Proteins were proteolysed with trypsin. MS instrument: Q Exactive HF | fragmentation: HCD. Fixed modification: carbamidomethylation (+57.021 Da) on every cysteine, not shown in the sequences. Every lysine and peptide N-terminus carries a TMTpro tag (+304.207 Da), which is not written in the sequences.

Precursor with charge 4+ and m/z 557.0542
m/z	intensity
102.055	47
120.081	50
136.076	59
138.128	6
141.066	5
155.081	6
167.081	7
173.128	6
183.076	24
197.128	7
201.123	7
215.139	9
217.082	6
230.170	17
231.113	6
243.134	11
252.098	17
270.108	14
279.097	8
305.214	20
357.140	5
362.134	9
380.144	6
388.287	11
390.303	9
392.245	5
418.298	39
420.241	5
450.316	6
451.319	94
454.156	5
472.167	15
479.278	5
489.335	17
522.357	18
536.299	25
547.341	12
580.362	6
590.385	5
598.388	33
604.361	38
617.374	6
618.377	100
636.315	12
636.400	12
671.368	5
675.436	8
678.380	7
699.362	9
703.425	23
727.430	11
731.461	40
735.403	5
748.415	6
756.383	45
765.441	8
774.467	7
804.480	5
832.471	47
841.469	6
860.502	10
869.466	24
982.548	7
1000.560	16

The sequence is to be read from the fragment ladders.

Neutral precursor mass: 2224.188 Da, from m/z 557.0542 at charge 4+.

Reading from the C-terminal end, the y series starts at water plus a proton (19.018):
y1 451.319: +432.301 = K(+304.21)
y2 522.357: +71.038 = A
y3 636.400: +114.043 = N
y4 765.441: +129.041 = E
Intact peptide (MH+) less the final y ion: 1459.75 = an open gap

b-ion series, N-terminus onward, starting at 1.007 (a proton):
b1 392.245: +391.238 = S with the terminal +304.21
b2 479.278: +87.033 = S
b3 536.299: +57.021 = G
b4 699.362: +163.063 = Y
b5 756.383: +57.021 = G
b6 869.466: +113.083 = L/I
b7 982.548: +113.082 = L/I

Joining the ladders at b 982.548 and y 765.441: 478.21 = an open gap

Result: SSGYGLL{478.21}ENAK, incomplete where a mass is shown. L is written for L/I.

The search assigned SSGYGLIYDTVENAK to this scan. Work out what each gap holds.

478.21: YDTV, 478.206 by calculation
Whole peptide: calculated 2224.187 Da, measured 2224.188.

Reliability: high, 99%
Identified fragments: {"102.055": "E immonium", "136.076": "Y immonium", "305.214": "intact tag", "362.134": "int YDT-H2O", "380.144": "int YDT", "392.245": "b1", "451.319": "y1", "479.278": "b2", "522.357": "y2", "536.299": "b3", "636.400": "y3", "671.368": "a4", "699.362": "b4", "735.403": "y10^2", "748.415": "y4-NH3", "756.383": "b5", "765.441": "y4", "841.469": "a6", "869.466": "b6", "982.548": "b7"}